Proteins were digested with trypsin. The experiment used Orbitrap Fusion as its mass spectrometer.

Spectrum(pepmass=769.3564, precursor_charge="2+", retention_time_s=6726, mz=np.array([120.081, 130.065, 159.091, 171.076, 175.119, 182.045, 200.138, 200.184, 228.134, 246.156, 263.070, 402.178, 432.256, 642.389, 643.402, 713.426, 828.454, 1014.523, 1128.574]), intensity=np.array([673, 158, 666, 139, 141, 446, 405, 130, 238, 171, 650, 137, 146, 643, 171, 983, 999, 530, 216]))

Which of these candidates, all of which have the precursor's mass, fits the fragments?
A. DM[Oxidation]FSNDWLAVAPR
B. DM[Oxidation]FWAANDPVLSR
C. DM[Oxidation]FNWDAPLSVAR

Chosen: C (DM[Oxidation]FNWDAPLSVAR). The number of matched b and y ions is 3 for A, 3 for B and 9 for C.

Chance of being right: 0.99
Annotated peaks: immonium F = 120.081, immonium W = 159.091, y1 = 175.119, y2 = 246.156, b2 = 263.070, y4 = 432.256, y6 = 642.389, y7 = 713.426, y8 = 828.454, y9 = 1014.523, y10 = 1128.574